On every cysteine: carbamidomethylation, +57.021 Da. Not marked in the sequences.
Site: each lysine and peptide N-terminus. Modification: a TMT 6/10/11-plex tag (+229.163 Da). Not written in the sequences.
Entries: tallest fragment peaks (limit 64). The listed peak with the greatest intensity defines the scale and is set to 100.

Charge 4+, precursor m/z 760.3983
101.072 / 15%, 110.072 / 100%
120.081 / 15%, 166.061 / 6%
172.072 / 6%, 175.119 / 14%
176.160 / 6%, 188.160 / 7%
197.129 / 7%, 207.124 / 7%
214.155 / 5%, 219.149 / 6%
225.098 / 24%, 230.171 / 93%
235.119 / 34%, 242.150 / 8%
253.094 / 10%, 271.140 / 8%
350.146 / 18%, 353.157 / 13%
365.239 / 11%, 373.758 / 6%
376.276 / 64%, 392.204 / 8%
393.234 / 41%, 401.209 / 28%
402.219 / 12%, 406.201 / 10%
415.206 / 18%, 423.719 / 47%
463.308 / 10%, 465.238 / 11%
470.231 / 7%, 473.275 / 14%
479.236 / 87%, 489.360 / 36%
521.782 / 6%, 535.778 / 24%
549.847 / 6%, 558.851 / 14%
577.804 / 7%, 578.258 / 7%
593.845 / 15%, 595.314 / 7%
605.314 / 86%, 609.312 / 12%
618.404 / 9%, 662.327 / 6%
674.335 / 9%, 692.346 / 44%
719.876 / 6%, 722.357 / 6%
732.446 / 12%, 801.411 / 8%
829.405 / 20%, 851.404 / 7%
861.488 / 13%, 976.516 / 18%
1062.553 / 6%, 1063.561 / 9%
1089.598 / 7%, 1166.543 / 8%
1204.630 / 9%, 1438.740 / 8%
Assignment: YPDSHQLFVGNLPHDIDENELK
Posterior probability: 99%
Chemical formula: C131[13C]8H210N32[15N]2O42; Precursor mass error: +3.0 ppm; Intensity explained: 77%; Backbone bonds with an ion: 16 of 21; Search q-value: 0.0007; Protein match: Ras GTPase-activating protein-binding protein 2 (G3bp2, P97379); Species: Mus musculus; Observed mass: 3037.564 Da; Order not fixed by the main ion series: P2-D3, V9-L12, P13-H14
Labelled peaks: 101.072 Imm-Q | 110.072 Imm-H | 120.081 Imm-F | 172.072 internal GN | 207.124 internal PH-CO | 214.155 internal QL-CO | 225.098 internal SH | 230.171 tag ion | 235.119 internal PH | 242.150 internal QL | 253.094 internal HD | 271.140 internal VGN | 350.146 internal PHD | 353.157 internal SHQ | 365.239 a1 | 376.276 y1 | 393.234 b1 | 406.201 b5-H2O^2 | 415.206 b5^2 | 470.231 b6-H2O^2 | 479.236 b6^2 | 489.360 y2 | 535.778 b7^2 | 578.258 internal PHDID | 605.314 b3 | 609.312 b8^2 | 618.404 y3 | 674.335 b4-H2O | 692.346 b4 | 719.876 y10^2 | 732.446 y4 | 801.411 a5 | 829.405 b5 | 861.488 y5 | 976.516 y6 | 1089.598 y7 | 1204.630 y8 | 1438.740 y10

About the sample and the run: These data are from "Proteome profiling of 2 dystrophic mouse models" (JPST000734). Species: Mus musculus. Recorded for this sample: strain: C57BL/6 background; material: tibialis anterior muscle; health: mixed: healthy and Duchenne muscular dystrophy models; time: 80 weeks of age; multiplexed genotypes: wild type, mdx, mdx52 (3 mice each); fraction: IEF fraction 47. The proteins were cleaved with trypsin. How were the spectra acquired? On Q Exactive, using HCD.